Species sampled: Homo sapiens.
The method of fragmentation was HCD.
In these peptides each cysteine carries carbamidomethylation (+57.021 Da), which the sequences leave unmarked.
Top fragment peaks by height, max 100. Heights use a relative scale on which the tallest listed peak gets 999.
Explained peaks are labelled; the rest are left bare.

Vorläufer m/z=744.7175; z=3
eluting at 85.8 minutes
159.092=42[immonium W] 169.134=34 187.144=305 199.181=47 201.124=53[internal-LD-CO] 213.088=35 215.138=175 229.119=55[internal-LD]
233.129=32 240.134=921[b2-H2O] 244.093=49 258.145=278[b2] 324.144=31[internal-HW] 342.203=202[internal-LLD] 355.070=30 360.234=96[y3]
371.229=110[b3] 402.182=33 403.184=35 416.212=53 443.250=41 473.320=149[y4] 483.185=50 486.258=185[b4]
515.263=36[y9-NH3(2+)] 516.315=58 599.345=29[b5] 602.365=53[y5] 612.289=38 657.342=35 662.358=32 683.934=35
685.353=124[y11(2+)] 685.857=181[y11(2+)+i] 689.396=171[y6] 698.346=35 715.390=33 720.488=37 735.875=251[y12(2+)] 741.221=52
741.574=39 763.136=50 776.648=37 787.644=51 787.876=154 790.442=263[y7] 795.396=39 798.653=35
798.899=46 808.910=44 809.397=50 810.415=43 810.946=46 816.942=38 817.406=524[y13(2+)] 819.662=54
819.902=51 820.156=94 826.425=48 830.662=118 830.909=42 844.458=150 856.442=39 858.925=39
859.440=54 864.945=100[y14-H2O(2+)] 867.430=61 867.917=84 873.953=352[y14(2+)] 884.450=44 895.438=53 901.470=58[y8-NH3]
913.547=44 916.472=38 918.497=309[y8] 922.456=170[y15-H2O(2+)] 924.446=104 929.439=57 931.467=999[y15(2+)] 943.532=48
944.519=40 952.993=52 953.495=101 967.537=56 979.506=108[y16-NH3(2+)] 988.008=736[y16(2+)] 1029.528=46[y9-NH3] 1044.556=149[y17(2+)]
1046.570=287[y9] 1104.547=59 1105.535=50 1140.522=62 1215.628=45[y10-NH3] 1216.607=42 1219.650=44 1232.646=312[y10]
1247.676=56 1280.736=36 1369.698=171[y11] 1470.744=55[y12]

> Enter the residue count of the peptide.
Number of residues: 18.

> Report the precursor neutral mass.
From (m/z − 1.00728) × 3 we get 2231.131 Da.

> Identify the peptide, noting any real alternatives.
[Carbamyl]-TLLDIYTHWQQTSELGRK (confidence 99%)

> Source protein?
Treacle protein (TCOF1, Q13428), residues 45 to 62.

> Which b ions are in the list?
b2, b3, b4 and b5.

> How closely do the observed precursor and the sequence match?
That is an error of -1.3 ppm, since the calculated m/z is 744.7184.